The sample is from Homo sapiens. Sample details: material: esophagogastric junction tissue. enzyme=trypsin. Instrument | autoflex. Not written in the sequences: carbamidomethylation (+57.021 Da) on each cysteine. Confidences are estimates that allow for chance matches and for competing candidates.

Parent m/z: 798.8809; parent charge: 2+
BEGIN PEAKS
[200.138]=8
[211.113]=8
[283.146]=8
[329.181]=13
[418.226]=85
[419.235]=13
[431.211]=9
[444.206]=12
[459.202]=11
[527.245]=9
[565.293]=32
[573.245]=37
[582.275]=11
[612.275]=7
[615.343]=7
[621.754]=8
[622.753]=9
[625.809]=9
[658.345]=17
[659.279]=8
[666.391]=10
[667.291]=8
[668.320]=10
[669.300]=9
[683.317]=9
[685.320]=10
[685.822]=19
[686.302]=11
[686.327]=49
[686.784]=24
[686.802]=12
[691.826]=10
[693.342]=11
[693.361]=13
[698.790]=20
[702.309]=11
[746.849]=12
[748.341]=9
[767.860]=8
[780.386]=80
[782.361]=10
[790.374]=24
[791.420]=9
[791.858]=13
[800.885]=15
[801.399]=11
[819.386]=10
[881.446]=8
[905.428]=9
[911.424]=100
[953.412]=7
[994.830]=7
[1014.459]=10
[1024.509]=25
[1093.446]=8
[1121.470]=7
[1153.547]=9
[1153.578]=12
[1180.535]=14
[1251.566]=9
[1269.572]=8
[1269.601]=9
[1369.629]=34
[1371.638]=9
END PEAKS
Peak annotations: 418.226 y4+; 565.293 y5+; 693.361 y6+; 780.386 y7+; 911.424 y8+; 1024.509 y9+; 1153.547 y10+; 1369.629 y12+; 685.320 y12++; 329.181 b3+; 444.206 b4+; 573.245 b5+; 686.327 b6+; 1251.566 y11-NH3+; 668.320 b6-H2O+; 669.300 b6-NH3+; 1014.459 b9-H2O+; 200.138 a2+; 790.374 parent-NH3++; 459.202 internal-ITDE
First choice: NITDEIMSQFPSSK, probability 99%
Molecular formula: C68H109N17O25S | Precursor error: -1.8 ppm | Matched intensity: 56% | Backbone bonds with an ion: 9 of 13 | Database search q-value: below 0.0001 | From protein: Transforming growth factor beta-1-induced transcript 1 protein (TGFB1I1, O43294) | Organism: Homo sapiens | Cleavage: one end was not made by the enzyme | Residues the ladder does not order: N1-I2, P11-K14